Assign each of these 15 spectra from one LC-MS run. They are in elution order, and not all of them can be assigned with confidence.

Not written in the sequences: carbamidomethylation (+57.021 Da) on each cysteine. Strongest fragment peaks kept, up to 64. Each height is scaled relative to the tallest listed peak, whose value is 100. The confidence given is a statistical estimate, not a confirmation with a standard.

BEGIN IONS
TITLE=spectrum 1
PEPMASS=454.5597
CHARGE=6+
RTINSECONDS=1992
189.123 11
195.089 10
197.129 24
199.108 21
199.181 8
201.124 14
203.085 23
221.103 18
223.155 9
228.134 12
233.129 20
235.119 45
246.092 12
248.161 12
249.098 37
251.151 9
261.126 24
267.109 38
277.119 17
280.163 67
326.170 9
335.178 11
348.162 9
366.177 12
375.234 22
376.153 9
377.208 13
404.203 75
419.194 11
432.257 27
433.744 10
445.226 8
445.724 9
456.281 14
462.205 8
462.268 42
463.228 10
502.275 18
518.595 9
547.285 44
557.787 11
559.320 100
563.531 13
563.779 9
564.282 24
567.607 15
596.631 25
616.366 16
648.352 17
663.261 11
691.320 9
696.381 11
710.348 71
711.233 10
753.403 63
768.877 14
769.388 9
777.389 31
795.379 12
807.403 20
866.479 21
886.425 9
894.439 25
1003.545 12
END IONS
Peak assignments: y3 +TVR (375.234); y4 +S (462.268); y5 +P (559.320); y5²⁺ (280.163); y6 +H (696.381); y7 +G (753.403); y7²⁺ (377.208); y8 +I (866.479); y8²⁺ (433.744); y9 +H (1003.545); y9²⁺ (502.275); y15²⁺ (777.389); y15³⁺ (518.595); y16³⁺ +H (564.282); y17²⁺ +P (894.439); y17³⁺ (596.631); b3 +GVA (228.134); y10-NH3²⁺ (557.787); y15-NH3²⁺ (768.877); internal PVE (326.170); internal VEH (366.177); internal PVEH (463.228)
Candidate sequences:
#1 GVAMNPVEHPHGGGNHQHIGHPSTVR: 0.90
Calculated monoisotopic mass: 2721.3055 Da; Precursor mass error: +3.3 ppm; Matched intensity: 41%; Source protein: Large ribosomal subunit protein uL2 (rpl-8, Q9XVF7); Precursor neutral mass: 2721.315 Da; Order not shown by the fragments: G1-A3, M4-H9, G12-Q17, T24-R26

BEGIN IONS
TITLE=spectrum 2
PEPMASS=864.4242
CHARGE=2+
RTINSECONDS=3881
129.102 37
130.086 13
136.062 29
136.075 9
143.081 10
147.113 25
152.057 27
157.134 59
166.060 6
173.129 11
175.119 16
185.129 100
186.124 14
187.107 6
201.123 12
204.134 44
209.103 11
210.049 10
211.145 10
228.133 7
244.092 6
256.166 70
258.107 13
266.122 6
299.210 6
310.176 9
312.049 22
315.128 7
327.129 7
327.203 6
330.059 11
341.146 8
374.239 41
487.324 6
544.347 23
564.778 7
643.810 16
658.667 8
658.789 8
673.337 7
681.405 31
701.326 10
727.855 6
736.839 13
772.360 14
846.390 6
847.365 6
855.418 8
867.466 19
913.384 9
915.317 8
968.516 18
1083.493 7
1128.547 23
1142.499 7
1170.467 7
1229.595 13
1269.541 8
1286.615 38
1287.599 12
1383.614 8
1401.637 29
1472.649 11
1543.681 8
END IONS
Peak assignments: y1 +K (147.113); y2 +G (204.134); y4 +GL (374.239); y5 +I (487.324); y6 +G (544.347); y7 +H (681.405); y9 +GE (867.466); y10 +T (968.516); y11 +C (1128.547); y11²⁺ (564.778); y12 +T (1229.595); y13 +G (1286.615); y13²⁺ (643.810); y14 +D (1401.637); y14²⁺ (701.326); y15²⁺ +A (736.839); y16²⁺ +A (772.360); b2 +AL (185.129); b3 +A (256.166); b4 +A (327.203); y1-H2O (129.102); y1-NH3 (130.086); y2-H2O (186.124); y2-NH3 (187.107); y3-H2O (299.210); a2 (157.134); precursor-H2O²⁺ (855.418); internal AA (143.081); internal GIG (228.133); internal ADG (244.092); internal AAD (258.107); internal AADG (315.128)
Candidate sequences:
#1 ALAADGTCTGEHGIGLGK: 0.99
Calculated monoisotopic mass: 1726.8308 Da; Precursor mass error: +1.7 ppm; Matched intensity: 69%; Source protein: D-lactate dehydrogenase (cytochrome) (CELE_F32D8.12, Q8I4K2); Precursor neutral mass: 1726.834 Da; Order not shown by the fragments: A1-L2, G10-E11, G15-L16

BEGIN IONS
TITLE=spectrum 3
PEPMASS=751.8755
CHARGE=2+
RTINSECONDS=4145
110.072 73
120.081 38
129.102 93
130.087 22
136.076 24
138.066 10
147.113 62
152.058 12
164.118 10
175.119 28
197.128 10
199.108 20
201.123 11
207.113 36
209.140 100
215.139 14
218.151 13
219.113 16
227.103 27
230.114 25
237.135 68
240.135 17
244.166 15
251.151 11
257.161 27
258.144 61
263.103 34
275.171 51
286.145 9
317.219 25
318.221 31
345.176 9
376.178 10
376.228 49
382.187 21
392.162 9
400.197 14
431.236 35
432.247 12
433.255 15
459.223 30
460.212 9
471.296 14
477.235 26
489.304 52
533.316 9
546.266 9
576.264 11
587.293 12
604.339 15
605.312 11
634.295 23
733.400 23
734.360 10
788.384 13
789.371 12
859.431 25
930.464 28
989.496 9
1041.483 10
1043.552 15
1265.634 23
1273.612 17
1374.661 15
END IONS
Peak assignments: y1 +R (175.119); y4 +GAQ (431.236); y5 +D (546.266); y7 +EL (788.384); y8 +A (859.431); y9 +A (930.464); y10 +L (1043.552); y12 +DD (1273.612); y13 +T (1374.661); b3 +KTD (345.176); b4 +D (460.212)
Candidate sequences:
#1 KTDDLAAELDGAQR: 0.90
Calculated monoisotopic mass: 1501.7372 Da; Precursor mass error: -0.5 ppm; Matched intensity: 13%; Source protein: Myosin-4 (unc-54, P02566); Precursor neutral mass: 1501.736 Da; Order not shown by the fragments: E8-L9, G11-Q13

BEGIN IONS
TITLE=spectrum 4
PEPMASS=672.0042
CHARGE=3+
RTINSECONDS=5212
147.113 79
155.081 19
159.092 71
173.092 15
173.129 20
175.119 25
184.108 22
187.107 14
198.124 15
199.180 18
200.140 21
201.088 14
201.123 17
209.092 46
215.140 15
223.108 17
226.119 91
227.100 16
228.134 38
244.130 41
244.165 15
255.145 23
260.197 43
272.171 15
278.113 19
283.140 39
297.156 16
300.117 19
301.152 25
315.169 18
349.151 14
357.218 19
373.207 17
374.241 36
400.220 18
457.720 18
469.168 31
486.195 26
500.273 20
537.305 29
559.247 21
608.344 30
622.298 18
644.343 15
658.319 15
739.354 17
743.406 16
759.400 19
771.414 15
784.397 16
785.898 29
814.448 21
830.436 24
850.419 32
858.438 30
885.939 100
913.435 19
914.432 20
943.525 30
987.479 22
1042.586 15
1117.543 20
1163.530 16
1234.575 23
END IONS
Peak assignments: y1 +K (147.113); y2 +L (260.197); y3 +N (374.241); y4 +Y (537.305); y5 +A (608.344); y7 +SY (858.438); y8 +E (987.479); y13²⁺ (785.898); y14²⁺ +E (850.419); y15²⁺ +A (885.939); b2 +DK (244.130); b3 +A (315.169); b8 (914.432); b8²⁺ (457.720); b11²⁺ +LES (622.298); b13²⁺ +YA (739.354); y3-NH3 (357.218); b2-H2O (226.119); b2-NH3 (227.100); b3-H2O (297.156); internal AE-CO (173.092); internal KA (200.140); internal AE (201.088); internal NL (228.134); internal YN (278.113); internal AYN (349.151); internal KAEA (400.220)
Candidate sequences:
#1 DKAEARNELESYAYNLK: 0.99
Calculated monoisotopic mass: 2012.9803 Da; Precursor mass error: +5.2 ppm; Matched intensity: 51%; Source protein: Heat shock 70 kDa protein C (hsp-3, P27420); Precursor neutral mass: 2012.991 Da; Order not shown by the fragments: D1-K2, A5-E8

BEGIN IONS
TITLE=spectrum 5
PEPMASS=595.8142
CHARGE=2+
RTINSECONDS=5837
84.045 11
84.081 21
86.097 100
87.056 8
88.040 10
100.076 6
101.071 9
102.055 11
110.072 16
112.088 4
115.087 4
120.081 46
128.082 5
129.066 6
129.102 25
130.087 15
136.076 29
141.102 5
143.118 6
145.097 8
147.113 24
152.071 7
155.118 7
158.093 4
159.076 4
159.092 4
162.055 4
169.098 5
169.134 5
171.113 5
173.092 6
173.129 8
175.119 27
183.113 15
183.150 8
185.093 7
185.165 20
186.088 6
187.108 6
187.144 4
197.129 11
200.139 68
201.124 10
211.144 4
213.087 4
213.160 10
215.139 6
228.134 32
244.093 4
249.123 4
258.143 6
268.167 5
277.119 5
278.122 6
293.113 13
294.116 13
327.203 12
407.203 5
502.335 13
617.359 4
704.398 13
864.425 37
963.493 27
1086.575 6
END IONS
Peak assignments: y1 +R (175.119); y4 +LLT (502.335); y5 +D (617.359); y6 +S (704.398); y7 +C (864.425); y8 +V (963.493); b2 +NL (228.134); b3 +V (327.203); y1-NH3 (158.093); a1 (87.056); a2 (200.139); internal LV-CO (185.165); internal LT-CO (187.144); internal LT-H2O (197.129); internal LV (213.160); internal LT (215.139); imm L/I (86.097); imm D (88.040); imm R-NH3 (112.088)
Candidate sequences:
#1 NLVCSDLLTR: 0.99
Calculated monoisotopic mass: 1189.6125 Da; Precursor mass error: +1.1 ppm; Matched intensity: 49%; Source protein: ATP-dependent RNA helicase cgh-1 (cgh-1, Q95YF3); Precursor neutral mass: 1189.614 Da; Order not shown by the fragments: N1-L2, L7-T9

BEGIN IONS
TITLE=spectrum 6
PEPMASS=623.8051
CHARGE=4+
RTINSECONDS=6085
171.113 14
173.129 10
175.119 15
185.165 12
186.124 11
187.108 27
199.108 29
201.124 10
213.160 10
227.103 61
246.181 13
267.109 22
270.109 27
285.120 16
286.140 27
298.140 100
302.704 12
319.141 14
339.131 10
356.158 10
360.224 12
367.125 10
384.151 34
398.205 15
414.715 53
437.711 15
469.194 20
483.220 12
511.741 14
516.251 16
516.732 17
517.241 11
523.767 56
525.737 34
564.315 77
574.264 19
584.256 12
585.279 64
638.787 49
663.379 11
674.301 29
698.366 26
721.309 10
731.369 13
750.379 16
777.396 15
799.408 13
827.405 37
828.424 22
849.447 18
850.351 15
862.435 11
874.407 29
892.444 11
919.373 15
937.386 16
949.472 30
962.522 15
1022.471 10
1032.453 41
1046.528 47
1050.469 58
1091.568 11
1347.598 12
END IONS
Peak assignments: y2 +VK (246.181); y3 +N (360.224); y5 +GF (564.315); y6 +V (663.379); y8 +DN (892.444); y9 +G (949.472); y10 +P (1046.528); y10²⁺ (523.767); b2 +SV (187.108); b5 +EMH (584.256); b6 +H (721.309); b7 +E (850.351); b8 +S (937.386); b8²⁺ (469.194); b9 +L (1050.469); b9²⁺ (525.737); b10²⁺ +P (574.264); b11²⁺ +E (638.787); b12 +A (1347.598); b12²⁺ (674.301); b3-H2O (298.140); b8-H2O (919.373); b9-H2O (1032.453); b9-H2O²⁺ (516.732); a9 (1022.471); internal AV (171.113); internal SL-CO (173.129); internal PE-CO (199.108); internal SL (201.124); internal PE (227.103); internal HE (267.109); internal PGD (270.109); internal GFN (319.141); internal PGDN (384.151); internal PGDNV (483.220)
Candidate sequences:
#1 SVEMHHESLPEAVPGDNVGFNVK: 0.99
Calculated monoisotopic mass: 2491.1802 Da; Precursor mass error: +4.5 ppm; Matched intensity: 64%; Source protein: Elongation factor 1-alpha (eef-1A.1, P53013); Precursor neutral mass: 2491.191 Da; Order not shown by the fragments: S1-V2, E3-H5, D16-N17, G19-F20, V22-K23

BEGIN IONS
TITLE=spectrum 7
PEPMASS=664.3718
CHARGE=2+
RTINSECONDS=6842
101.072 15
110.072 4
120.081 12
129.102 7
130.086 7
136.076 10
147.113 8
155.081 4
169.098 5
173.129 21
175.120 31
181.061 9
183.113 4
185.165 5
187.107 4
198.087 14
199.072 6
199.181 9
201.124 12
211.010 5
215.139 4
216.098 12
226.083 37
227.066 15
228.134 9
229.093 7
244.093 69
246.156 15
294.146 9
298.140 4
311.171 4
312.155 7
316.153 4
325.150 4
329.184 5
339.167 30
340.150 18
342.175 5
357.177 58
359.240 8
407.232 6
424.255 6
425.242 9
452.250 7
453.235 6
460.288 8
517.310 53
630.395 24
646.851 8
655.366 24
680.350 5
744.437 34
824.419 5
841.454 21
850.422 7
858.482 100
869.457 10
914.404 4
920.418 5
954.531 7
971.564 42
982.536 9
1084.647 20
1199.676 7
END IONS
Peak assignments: y1 +R (175.120); y2 +A (246.156); y3 +I (359.240); y4 +T (460.288); y5 +G (517.310); y6 +L (630.395); y7 +N (744.437); y8 +N (858.482); y9 +I (971.564); y10 +L (1084.647); y11 +D (1199.676); b2 +QD (244.093); b3 +L (357.177); y8-NH3 (841.454); y9-NH3 (954.531); b2-H2O (226.083); b2-NH3 (227.066); b3-H2O (339.167); b3-NH3 (340.150); b4-H2O (452.250); b4-NH3 (453.235); a1 (101.072); a2 (216.098); a3 (329.184); precursor-H2O²⁺ (655.366); internal TI (215.139); internal IN (228.134); internal NN (229.093); internal INN (342.175)
Candidate sequences:
#1 QDLINNLGTIAR: 0.99
Calculated monoisotopic mass: 1326.7256 Da; Precursor mass error: +2.6 ppm; Matched intensity: 73%; Source protein: Endoplasmin homolog (enpl-1, Q22235); Precursor neutral mass: 1326.729 Da; Order not shown by the fragments: none

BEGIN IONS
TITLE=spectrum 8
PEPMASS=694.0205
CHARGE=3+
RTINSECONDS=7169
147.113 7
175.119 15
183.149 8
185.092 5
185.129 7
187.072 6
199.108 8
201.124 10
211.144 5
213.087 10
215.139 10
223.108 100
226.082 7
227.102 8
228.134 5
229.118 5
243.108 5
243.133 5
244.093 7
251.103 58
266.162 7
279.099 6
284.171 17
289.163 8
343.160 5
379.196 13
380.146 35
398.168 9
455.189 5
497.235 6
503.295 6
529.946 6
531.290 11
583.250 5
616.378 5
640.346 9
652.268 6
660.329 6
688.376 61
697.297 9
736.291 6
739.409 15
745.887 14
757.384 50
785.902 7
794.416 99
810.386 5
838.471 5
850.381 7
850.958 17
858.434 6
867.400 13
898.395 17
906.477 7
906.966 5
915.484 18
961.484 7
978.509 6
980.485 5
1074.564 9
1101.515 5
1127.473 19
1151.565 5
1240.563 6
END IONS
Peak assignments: y1 +R (175.119); y8 (978.509); y12²⁺ (688.376); y13²⁺ +D (745.887); y14²⁺ +P (794.416); y15²⁺ +L (850.958); y16²⁺ +E (915.484); b2 +SY (251.103); b3 +E (380.146); y8-NH3 (961.484); y9-NH3 (1074.564); y14-NH3²⁺ (785.902); y16-H2O²⁺ (906.477); y16-NH3²⁺ (906.966); a2 (223.108); internal PD-CO (185.092); internal TV (201.124); internal PD (213.087); internal IT (215.139); internal NE-H2O (226.082); internal QV (228.134); internal EL (243.133); internal NE (244.093); internal PDGQ (398.168); internal PDGQV (497.235)
Candidate sequences:
#1 SYELPDGQVITVGNERFR: 0.90
Calculated monoisotopic mass: 2079.0385 Da; Precursor mass error: +0.6 ppm; Matched intensity: 60%; Precursor neutral mass: 2079.040 Da; Order not shown by the fragments: S1-Y2, G7-I10, T11-F17
Likely also present: IPDPCNIGLNETPEIENR (3+, m/z 694.34): b2 (211.144); y2 (289.163); y4 (531.290); y5 (660.329); b6 (697.297); y6 (757.384); b7 (810.386); y7 (858.434); b8 (867.400); b9 (980.485); y9 (1101.515)

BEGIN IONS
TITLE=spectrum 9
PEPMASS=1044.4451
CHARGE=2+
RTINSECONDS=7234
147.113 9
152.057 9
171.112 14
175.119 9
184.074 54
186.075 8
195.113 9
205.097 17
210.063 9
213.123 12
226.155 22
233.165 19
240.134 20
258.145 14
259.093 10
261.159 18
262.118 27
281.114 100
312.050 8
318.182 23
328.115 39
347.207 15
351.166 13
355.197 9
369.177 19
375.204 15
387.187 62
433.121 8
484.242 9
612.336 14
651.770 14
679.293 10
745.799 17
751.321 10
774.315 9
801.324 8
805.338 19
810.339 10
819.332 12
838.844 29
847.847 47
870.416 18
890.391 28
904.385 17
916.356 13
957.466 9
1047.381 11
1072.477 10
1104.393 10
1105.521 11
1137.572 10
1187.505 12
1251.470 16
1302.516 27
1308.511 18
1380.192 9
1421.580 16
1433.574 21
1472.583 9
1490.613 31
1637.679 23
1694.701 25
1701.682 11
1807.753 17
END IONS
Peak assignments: y2 +FD (281.114); y15 (1701.682); b2 +KE (258.145); b3 +E (387.187); b4 +P (484.242); b5 +K (612.336); b7 +EE (870.416); b8 +S (957.466); b9 +D (1072.477); b10 +D (1187.505); b11 +D (1302.516); b11²⁺ (651.770); b12 +M (1433.574); b13 +G (1490.613); b13²⁺ (745.799); b14 +F (1637.679); b14²⁺ (819.332); b15 +G (1694.701); b15²⁺ (847.847); b16 +L (1807.753); b16²⁺ (904.385); b2-H2O (240.134); b3-H2O (369.177); b13-H2O (1472.583); b14-H2O²⁺ (810.339); b15-H2O²⁺ (838.844); internal GL (171.112); internal GF (205.097); internal PK (226.155); internal LF-CO (233.165); internal EE (259.093); internal LF (261.159); internal GFG (262.118); internal FGL (318.182); internal EPK (355.197); internal GFGL (375.204); internal SDDD (433.121)
Candidate sequences:
#1 KEEPKEESDDDMGFGLFD: 0.99
Calculated monoisotopic mass: 2086.8677 Da; Precursor mass error: +3.8 ppm; Matched intensity: 66%; Precursor neutral mass: 2086.876 Da; Order not shown by the fragments: K1-E2, F17-D18

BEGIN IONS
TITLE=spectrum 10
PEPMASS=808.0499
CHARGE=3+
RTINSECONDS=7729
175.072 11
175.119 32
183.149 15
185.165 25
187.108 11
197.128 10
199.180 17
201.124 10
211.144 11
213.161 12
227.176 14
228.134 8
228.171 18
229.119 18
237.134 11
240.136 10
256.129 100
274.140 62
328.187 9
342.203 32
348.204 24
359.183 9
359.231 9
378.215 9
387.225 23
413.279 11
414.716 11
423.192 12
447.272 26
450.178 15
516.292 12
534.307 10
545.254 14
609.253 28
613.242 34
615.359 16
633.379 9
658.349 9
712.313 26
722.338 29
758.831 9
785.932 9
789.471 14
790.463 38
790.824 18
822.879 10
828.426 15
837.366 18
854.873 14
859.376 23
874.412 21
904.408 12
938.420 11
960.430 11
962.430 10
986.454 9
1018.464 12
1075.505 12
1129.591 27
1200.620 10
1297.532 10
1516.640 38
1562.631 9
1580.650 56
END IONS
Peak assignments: y3 +M[Oxidation]EK (423.192); y5 +GE (609.253); y6 +L (722.338); y7 +D (837.366); y8 +T (938.420); y13 (1580.650); y13²⁺ (790.824); y14²⁺ +K (854.873); y15²⁺ +V (904.408); y17²⁺ +LD (1018.464); b2 +SS (175.072); b3 +V (274.140); b4 +I (387.225); y5-CH4SO (545.254); y8-CH4SO (874.412); y13-CH4SO (1516.640); y13-H2O (1562.631); y13-CH4SO²⁺ (758.831); y14-CH4SO²⁺ (822.879); b3-H2O (256.129); a4 (359.231); internal LDV (328.187); internal ILD (342.203); internal SVIL (413.279)
Candidate sequences:
#1 SSVILDVKPWDDETDLGEM[Oxidation]EK: 0.99
Calculated monoisotopic mass: 2421.1257 Da; Precursor mass error: +0.9 ppm; Matched intensity: 48%; Precursor neutral mass: 2421.128 Da; Order not shown by the fragments: L5-D6, P9-E13, G17-E18, M19-K21

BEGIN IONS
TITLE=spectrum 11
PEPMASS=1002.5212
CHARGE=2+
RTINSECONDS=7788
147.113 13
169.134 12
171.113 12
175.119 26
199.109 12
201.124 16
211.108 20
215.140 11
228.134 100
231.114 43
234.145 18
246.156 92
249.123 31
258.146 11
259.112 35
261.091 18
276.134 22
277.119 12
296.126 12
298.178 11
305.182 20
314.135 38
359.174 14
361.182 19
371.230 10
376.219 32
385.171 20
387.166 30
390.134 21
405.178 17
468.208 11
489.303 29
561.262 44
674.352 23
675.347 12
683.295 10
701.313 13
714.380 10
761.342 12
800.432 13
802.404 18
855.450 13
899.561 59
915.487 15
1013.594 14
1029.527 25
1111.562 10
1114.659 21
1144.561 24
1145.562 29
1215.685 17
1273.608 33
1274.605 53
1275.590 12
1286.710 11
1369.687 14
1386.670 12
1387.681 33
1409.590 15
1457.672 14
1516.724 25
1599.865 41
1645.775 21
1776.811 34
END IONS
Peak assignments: y1 +K (147.113); y2 +S (234.145); y3 +A (305.182); y4 +A (376.219); y5 +L (489.303); y9 (899.561); y10 +N (1013.594); y11 +T (1114.659); y12 +T (1215.685); y16 (1599.865); y16²⁺ (800.432); b2 +EF (277.119); b3 +Q (405.178); y17-H2O²⁺ (855.450); b2-H2O (259.112); b3-H2O (387.166); a2 (249.123); internal PTD-H2O (296.126); internal PSL (298.178); internal PTD (314.135); internal PTDA (385.171)
Candidate sequences:
#1 EFQPTDATTNPSLILAASK: 0.99
Calculated monoisotopic mass: 2003.0211 Da; Precursor mass error: +3.3 ppm; Matched intensity: 33%; Source protein: Transaldolase (tald-1, Q966C7); Precursor neutral mass: 2003.028 Da; Order not shown by the fragments: E1-F2, P4-A7, P11-I14
Likely also present: VQMEELEDNLQIAEDAR (2+, m/z 1001.98): y1 (175.119); b2 (228.134); y2 (246.156); b3 (359.174); y3 (361.182); y5 (561.262); y6 (674.352); y7 (802.404); y8 (915.487); y9 (1029.527); y10 (1144.561); y11 (1273.608)

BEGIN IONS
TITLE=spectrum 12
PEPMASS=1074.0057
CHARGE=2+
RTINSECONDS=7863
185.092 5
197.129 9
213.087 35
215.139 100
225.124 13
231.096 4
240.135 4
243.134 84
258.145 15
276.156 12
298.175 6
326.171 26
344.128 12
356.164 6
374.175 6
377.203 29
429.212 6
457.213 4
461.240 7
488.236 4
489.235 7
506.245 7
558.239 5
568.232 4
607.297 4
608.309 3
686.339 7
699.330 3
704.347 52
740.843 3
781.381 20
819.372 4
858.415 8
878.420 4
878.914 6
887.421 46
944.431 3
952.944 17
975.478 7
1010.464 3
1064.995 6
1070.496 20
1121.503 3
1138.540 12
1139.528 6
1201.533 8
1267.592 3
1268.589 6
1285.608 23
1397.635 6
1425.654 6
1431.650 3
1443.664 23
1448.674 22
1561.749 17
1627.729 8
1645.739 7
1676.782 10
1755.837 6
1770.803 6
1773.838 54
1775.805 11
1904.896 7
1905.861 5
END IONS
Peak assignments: y2 +EK (276.156); y3 +T (377.203); y4 +E (506.245); y5 +T (607.297); y6 +P (704.347); y7 +D (819.372); y8 +R (975.478); y8²⁺ (488.236); y9 +Y (1138.540); y10 +F (1285.608); y11 +Y (1448.674); y12 +L (1561.749); y12²⁺ (781.381); y13 +D (1676.782); y14 +P (1773.838); y14²⁺ (887.421); y15 +M (1904.896); y15²⁺ (952.944); b2 +EI (243.134); b3 +M (374.175); b6 +PDL (699.330); b11 (1443.664); b14 +PTE (1770.803); y2-H2O (258.145); y6-H2O (686.339); y9-NH3 (1121.503); y10-H2O (1267.592); y10-NH3 (1268.589); y11-NH3 (1431.650); y14-H2O (1755.837); y14-H2O²⁺ (878.420); y14-NH3²⁺ (878.914); y15-NH3²⁺ (944.431); b2-H2O (225.124); b3-H2O (356.164); b11-H2O (1425.654); a2 (215.139); precursor-H2O²⁺ (1064.995); internal PD-CO (185.092); internal PD (213.087); internal TE (231.096); internal PDL (326.171); internal MPD (344.128); internal IMPD (457.213); internal PDLY (489.235); internal PTETE (558.239)
Candidate sequences:
#1 EIMPDLYFYRDPTETEK: 0.99
Calculated monoisotopic mass: 2145.9929 Da; Precursor mass error: +1.9 ppm; Matched intensity: 86%; Source protein: Small ribosomal subunit protein uS2 (rps-0, P46769); Precursor neutral mass: 2145.997 Da; Order not shown by the fragments: E1-I2, E16-K17

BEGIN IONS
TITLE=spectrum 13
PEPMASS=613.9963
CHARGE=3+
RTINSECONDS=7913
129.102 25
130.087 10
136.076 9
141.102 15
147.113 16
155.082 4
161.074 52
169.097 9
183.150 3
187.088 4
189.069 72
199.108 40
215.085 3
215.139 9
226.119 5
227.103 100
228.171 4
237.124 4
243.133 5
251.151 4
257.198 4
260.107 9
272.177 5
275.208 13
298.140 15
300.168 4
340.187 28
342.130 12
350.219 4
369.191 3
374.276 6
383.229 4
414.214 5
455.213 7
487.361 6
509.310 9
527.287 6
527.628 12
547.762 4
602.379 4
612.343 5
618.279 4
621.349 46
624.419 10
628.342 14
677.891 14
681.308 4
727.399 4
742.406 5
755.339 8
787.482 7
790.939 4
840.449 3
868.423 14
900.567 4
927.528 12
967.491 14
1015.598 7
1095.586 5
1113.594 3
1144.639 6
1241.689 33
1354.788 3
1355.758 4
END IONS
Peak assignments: y1 +K (147.113); y2 +K (275.208); y3 +V (374.276); y4 +L (487.361); y5 +H (624.419); y6 +Y (787.482); y7 +L (900.567); y8 +D (1015.598); y9 +E (1144.639); y10 +P (1241.689); y10²⁺ (621.349); y11²⁺ +L (677.891); y12²⁺ +E (742.406); y13²⁺ +P (790.939); y13³⁺ (527.628); b2 +GM (189.069); b3 +A (260.107); y1-H2O (129.102); y1-NH3 (130.087); y2-H2O (257.198); y10-H2O²⁺ (612.343); a2 (161.074); internal AP-CO (141.102); internal AP (169.097); internal PE-CO (199.108); internal EL-CO (215.139); internal PE (227.103); internal VK (228.171); internal EL (243.133); internal HL (251.151); internal APE (298.140); internal PEL (340.187); internal PED (342.130); internal HLV (350.219); internal LYH (414.214); internal LPED (455.213); internal PEDLY (618.279); internal PELPED (681.308); internal PEDLYH (755.339); imm Y (136.076)
Candidate sequences:
#1 GMAPELPEDLYHLVKK: 0.99
Calculated monoisotopic mass: 1838.9601 Da; Precursor mass error: +3.8 ppm; Matched intensity: 82%; Source protein: Small ribosomal subunit protein uS15 (rps-13, P51404); Precursor neutral mass: 1838.967 Da; Order not shown by the fragments: G1-M2

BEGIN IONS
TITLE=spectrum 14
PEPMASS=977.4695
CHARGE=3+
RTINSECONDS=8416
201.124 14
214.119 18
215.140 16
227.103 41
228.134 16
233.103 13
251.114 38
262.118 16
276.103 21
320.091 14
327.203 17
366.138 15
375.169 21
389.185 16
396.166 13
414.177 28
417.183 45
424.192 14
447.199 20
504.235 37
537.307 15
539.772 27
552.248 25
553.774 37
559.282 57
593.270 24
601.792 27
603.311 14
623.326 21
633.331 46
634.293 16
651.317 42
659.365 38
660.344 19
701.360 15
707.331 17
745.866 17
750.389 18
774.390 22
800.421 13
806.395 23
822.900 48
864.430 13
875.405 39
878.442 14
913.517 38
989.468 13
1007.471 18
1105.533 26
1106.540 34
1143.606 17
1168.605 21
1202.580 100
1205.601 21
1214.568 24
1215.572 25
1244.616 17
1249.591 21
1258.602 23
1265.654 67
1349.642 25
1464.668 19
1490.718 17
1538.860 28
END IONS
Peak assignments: y5 (659.365); y6 +D (774.390); y9 +ETT (1105.533); y10 +P (1202.580); y10²⁺ (601.792); y11 +F (1349.642); y12 +D (1464.668); y21²⁺ (1249.591); b6 (707.331); b7 +V (806.395); b9 +SN (1007.471); b9²⁺ (504.235); b10 +V (1106.540); b10²⁺ (553.774); b11 +V (1205.601); b11²⁺ (603.311); y10-NH3²⁺ (593.270); b5-H2O (552.248); b8-H2O (875.405); b9-H2O (989.468); b12-H2O²⁺ (651.317)
Candidate sequences:
#1 GIDFHHVSNVVNFDFPETTDAYIHR: 0.99
Calculated monoisotopic mass: 2929.3784 Da; Precursor mass error: +2.8 ppm; Matched intensity: 38%; Source protein: RNA helicase (C24H12.4, O17157); Precursor neutral mass: 2929.387 Da; Order not shown by the fragments: G1-F4, S8-N9, N12-F13, E17-T19, A21-R25

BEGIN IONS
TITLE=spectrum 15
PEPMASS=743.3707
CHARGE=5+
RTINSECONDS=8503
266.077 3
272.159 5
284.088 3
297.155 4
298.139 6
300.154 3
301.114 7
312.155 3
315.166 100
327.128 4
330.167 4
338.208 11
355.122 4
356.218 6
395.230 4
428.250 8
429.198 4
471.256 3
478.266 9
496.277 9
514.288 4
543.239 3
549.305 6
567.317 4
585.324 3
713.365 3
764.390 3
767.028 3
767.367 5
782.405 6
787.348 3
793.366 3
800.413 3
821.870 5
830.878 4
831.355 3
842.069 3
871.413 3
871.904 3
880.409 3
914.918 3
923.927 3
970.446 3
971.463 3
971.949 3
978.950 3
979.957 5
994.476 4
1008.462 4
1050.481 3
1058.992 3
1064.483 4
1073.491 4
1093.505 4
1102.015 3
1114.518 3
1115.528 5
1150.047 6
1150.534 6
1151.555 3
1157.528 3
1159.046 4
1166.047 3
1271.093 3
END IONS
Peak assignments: y3 +PAQ (315.166); y4 +I (428.250); b3 +EIL (356.218); b5 +GT (514.288); b6 +A (585.324); b8 +QS (800.413); b20²⁺ (1058.992); b21²⁺ +I (1115.528); y3-H2O (297.155); y3-NH3 (298.139); b3-H2O (338.208); b4-H2O (395.230); b5-H2O (496.277); b6-H2O (567.317); b8-H2O (782.405); b20-NH3²⁺ (1050.481); internal LGT (272.159); internal GEI (300.154); internal DGQ (301.114); internal TID-H2O (312.155); internal TID (330.167); internal GEIE (429.198)
Candidate sequences:
#1 EILGTAQSVGCTIDGQHPHDIIESIANGEIEIPAQ: 0.60
Precursor neutral mass: 3711.817 Da

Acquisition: The study covers Caenorhabditis elegans and Homo sapiens. Enzyme: trypsin. Fragmentation was carried out by HCD, with Q Exactive HF as the instrument.